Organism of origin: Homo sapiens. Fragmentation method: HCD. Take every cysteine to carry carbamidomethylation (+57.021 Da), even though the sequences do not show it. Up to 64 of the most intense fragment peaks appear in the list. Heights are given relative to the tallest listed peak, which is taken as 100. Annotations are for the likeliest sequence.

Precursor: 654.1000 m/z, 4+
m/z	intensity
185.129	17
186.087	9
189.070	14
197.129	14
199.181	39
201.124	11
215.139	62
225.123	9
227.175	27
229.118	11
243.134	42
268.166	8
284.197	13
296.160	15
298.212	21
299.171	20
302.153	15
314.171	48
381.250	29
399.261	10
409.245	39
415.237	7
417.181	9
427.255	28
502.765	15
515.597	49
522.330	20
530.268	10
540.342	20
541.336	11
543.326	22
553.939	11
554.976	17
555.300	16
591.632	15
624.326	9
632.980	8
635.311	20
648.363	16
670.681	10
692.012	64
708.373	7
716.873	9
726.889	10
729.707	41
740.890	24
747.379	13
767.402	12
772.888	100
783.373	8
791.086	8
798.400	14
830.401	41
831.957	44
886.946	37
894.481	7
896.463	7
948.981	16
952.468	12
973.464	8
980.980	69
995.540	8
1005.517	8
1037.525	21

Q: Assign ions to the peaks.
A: 543.326 y5; 747.379 y7; 502.765 y9 2+; 624.326 y11 2+; 772.888 y14 2+; 515.597 y14 3+; 830.401 y15 2+; 553.939 y15 3+; 886.946 y16 2+; 591.632 y16 3+; 952.468 y17 2+; 635.311 y17 3+; 980.980 y18 2+; 1037.525 y19 2+; 692.012 y19 3+; 729.707 y20 3+; 767.402 y21 3+; 791.086 y22 3+; 243.134 b2; 314.171 b3; 427.255 b4; 540.342 b5; 740.890 y14-CH4SO 2+; 798.400 y15-CH4SO 2+; 948.981 y18-CH4SO 2+; 1005.517 y19-CH4SO 2+; 225.123 b2-H2O; 296.160 b3-H2O; 409.245 b4-H2O; 522.330 b5-H2O; 215.139 a2; 399.261 a4; 185.129 int. LA; 189.070 int. GM; 197.129 int. PV; 199.181 int. IL-CO; 201.124 int. VT; 227.175 int. IL; 229.118 int. LD; 284.197 int. LLG; 298.212 int. LAI; 302.153 int. LGM; 415.237 int. LLGM; 417.181 int. GMLD

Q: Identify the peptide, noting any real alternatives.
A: ELAILLGMLDPAEKDEKGM[Oxidation]PVTAR
How sure: 0.99

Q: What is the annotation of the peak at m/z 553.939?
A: For m/z 553.939, the assignment is y15 3+: the last 15 residues (DPAEKDEKGMPVTAR), charge 3+.